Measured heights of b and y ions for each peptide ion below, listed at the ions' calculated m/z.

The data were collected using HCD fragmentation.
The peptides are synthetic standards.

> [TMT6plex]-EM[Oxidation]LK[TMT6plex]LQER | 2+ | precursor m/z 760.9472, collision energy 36
175.119 100 y1
304.162 11 y2
359.213 51 b1
432.220 13 y3
451.785 5 y5++
488.799 2 b4++
506.248 6 b2
508.327 9 y6++
545.304 16 y4
581.844 9 y7++
609.370 6 b6++
619.332 2 b3
673.891 14 b7++
902.562 18 y5
976.590 5 b4
1015.646 24 y6
1089.674 1 b5
1162.682 5 y7
1217.733 5 b6
1346.775 14 b7

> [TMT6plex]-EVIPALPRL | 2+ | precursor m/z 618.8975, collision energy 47
288.203 2 y2
359.213 100 b1
385.256 26 y3
458.281 97 b2
498.340 4 y4
553.350 27 b8++
569.377 3 y5
571.365 94 b3
666.430 24 y6
668.418 11 b4
739.455 28 b5
779.514 5 y7
852.539 4 b6
878.582 7 y8

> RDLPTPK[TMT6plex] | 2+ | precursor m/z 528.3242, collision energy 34
272.135 86 b2
336.218 9 y4++
376.276 29 y1
385.219 36 b3
392.760 5 y5++
473.328 100 y2
574.376 10 y3
583.320 15 b5
671.429 70 y4
784.513 52 y5
899.540 82 y6

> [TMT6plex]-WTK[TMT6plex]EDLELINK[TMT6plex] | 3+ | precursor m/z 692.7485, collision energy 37
376.276 17 y1
416.250 10 b1
437.781 4 b3++
490.319 36 y2
502.302 7 b4++
517.297 4 b2
559.816 100 b5++
603.403 23 y3
616.358 13 b6++
680.879 60 b7++
716.487 18 y4
737.421 30 b8++
780.474 5 y9++
793.963 10 b9++
830.998 12 y10++
845.529 9 y5
850.985 5 b10++
958.613 24 y6
1003.598 1 b4
1073.640 5 y7
1118.625 5 b5
1202.683 4 y8
1231.709 2 b6
1360.751 5 b7
1473.835 3 b8
1586.919 1 b9

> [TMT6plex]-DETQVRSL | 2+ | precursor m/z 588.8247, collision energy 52
132.102 22 y1
219.134 22 y2
345.197 100 b1
375.235 12 y3
474.240 88 b2
474.303 5 y4
479.761 2 b6++
575.287 56 b3
602.362 3 y5
703.346 33 b4
802.414 6 b5
832.452 9 y7

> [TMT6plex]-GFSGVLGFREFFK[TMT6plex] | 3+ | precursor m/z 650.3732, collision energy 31
287.192 20 b1
335.710 4 y3++
376.276 64 y1
434.260 21 b2
478.282 7 y5++
521.292 8 b3
523.344 79 y2
551.816 8 y6++
575.832 73 b9++
578.314 27 b4
580.327 11 y7++
636.869 10 y8++
640.353 53 b10++
670.413 83 y3
677.382 100 b5
686.403 5 y9++
713.888 13 b11++
714.914 22 y10++
758.430 38 y11++
787.422 24 b12++
790.466 64 b6
799.455 91 y4
831.964 26 y12++
847.488 66 b7
994.556 18 b8
1272.730 4 y8

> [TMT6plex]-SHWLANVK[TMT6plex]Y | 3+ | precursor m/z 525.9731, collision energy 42
182.081 3 y1
227.634 4 b2++
317.202 17 b1
320.674 25 b3++
377.216 6 b4++
412.734 3 b5++
454.261 100 b2
539.339 22 y2
638.407 9 y3
640.340 14 b3
752.450 10 y4
823.488 13 y5
936.572 2 y6
938.505 1 b6

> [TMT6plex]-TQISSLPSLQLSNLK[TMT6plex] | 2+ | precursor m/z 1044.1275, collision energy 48
331.218 72 b1
376.276 34 y1
459.276 100 b2
489.360 11 y2
572.361 32 b3
603.403 5 y3
659.393 34 b4
690.435 6 y4
746.425 24 b5
803.519 2 y5
859.509 8 b6
956.561 1 b7
1043.593 2 b8

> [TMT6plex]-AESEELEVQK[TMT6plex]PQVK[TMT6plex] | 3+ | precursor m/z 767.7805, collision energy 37
301.207 13 b1
302.205 2 y3++
350.731 2 y4++
376.276 32 y1
430.250 18 b2
475.344 16 y2
517.282 7 b3
529.360 13 y5++
593.390 9 y6++
603.403 7 y3
642.924 15 y7++
646.325 14 b4
700.456 100 y4
707.445 5 y8++
763.987 6 y9++
775.367 32 b5
801.443 36 b10++
828.508 7 y10++
849.969 1 b11++
888.451 18 b6
893.030 2 y11++
913.999 10 b12++
936.546 5 y12++
963.533 7 b13++
1001.067 3 y13++
1017.494 34 b7
1057.713 7 y5
1116.562 16 b8
1185.772 4 y6
1244.621 12 b9
1284.840 3 y7
1413.883 2 y8
1601.879 2 b10

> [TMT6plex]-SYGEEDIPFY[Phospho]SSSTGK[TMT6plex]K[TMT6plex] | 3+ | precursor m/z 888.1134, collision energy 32
317.202 14 b1
367.270 4 y2++
376.276 21 y1
395.781 14 y3++
446.305 11 y4++
480.266 9 b2
489.821 12 y5++
533.337 9 y6++
537.287 4 b3
576.853 13 y7++
666.330 14 b4
698.368 7 y8++
733.534 2 y2
790.555 10 y3
795.372 9 b5
820.428 100 y10++
876.971 55 y11++
891.603 7 y4
910.399 95 b6
934.484 5 y12++
978.635 4 y5
999.005 3 y13++
1023.483 58 b7
1065.667 5 y6
1092.037 3 y15++
1144.032 4 b16++
1152.699 6 y7
1173.569 3 y16++
1267.604 3 b9
1639.850 5 y10

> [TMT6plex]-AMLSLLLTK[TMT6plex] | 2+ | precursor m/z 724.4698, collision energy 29
301.207 40 b1
376.276 73 y1
432.248 57 b2
477.323 100 y2
545.332 80 b3
590.407 90 y3
632.364 48 b4
703.492 89 y4
745.448 83 b5
816.576 31 y5
858.532 89 b6
903.608 93 y6
971.616 64 b7
1016.692 26 y7
1072.664 28 b8
1147.732 45 y8

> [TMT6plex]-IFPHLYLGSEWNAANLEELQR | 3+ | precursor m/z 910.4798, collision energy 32
175.119 16 y1
343.254 22 b1
362.721 100 b4++
416.262 10 y3
419.263 82 b5++
490.323 25 b2
500.795 62 b6++
545.304 12 y4
557.337 25 b7++
585.847 22 b8++
587.375 10 b3
629.363 9 b9++
674.347 9 y5
693.885 28 b10++
724.434 30 b4
786.924 12 b11++
787.431 15 y6
837.518 19 b5
843.946 21 b12++
879.464 17 b13++
901.474 42 y7
972.511 41 y8
1000.582 9 b6
1028.546 5 b16++
1043.548 31 y9
1113.666 6 b7
1157.591 37 y10
1343.670 25 y11
1386.762 6 b10
1472.713 6 y12
1559.745 9 y13
1616.766 18 y14
1729.850 10 y15

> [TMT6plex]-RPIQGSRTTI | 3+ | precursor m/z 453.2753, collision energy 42
132.102 36 y1
193.639 31 b1++
233.150 25 y2
242.166 9 b2++
298.708 12 b3++
334.197 3 y3
362.737 21 b4++
386.271 15 b1
391.248 29 b5++
434.764 44 b6++
483.324 34 b2
486.777 3 y9++
490.298 100 y4
512.814 3 b7++
577.330 10 y5
634.352 75 y6
724.467 4 b4
762.410 45 y7
781.488 2 b5
868.520 12 b6
875.495 7 y8
972.547 27 y9

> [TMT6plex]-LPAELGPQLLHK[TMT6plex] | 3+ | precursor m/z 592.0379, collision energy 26
257.171 37 y2++
313.713 23 y3++
343.254 32 b1
370.255 12 y4++
376.276 38 y1
482.811 29 y6++
511.321 20 y7++
513.335 100 y2
567.863 19 y8++
626.419 44 y3
640.387 24 b4
699.919 23 b11++
716.430 68 y11++
739.503 13 y4
753.471 29 b5
810.492 64 b6
867.561 3 y5
964.614 4 y6
1021.636 2 y7
1035.604 20 b8
1148.688 13 b9
1261.772 16 b10
1263.762 1 y9